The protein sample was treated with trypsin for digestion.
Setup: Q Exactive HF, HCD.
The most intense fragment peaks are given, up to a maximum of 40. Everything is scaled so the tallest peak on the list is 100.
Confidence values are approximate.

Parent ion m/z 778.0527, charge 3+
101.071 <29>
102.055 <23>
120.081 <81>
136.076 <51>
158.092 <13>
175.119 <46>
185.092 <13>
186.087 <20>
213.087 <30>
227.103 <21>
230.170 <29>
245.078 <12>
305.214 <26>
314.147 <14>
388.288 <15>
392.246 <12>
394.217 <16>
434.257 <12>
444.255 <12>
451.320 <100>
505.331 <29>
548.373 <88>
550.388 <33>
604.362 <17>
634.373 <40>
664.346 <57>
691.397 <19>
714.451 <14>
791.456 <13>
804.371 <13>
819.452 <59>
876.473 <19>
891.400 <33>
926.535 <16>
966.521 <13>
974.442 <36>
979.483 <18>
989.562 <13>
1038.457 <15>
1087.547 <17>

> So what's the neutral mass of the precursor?
Neutral mass: 2331.136 Da; formula: (m/z − 1.00728) × 3.

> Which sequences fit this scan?
[+304.2071]-SLEGQFNTLM[+15.9949]SEEELER
Confidence: 90%

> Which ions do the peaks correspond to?
101.071 [imm Q], 102.055 [imm E], 120.081 [imm F], 158.092 [y1-17], 175.119 [y1], 305.214 [tag ion], 392.246 [b1], 505.331 [b2], 634.373 [b3], 691.397 [b4], 791.456 [a5], 804.371 [y6], 819.452 [b5], 891.400 [y7], 966.521 [b6], 974.442 [y8-64]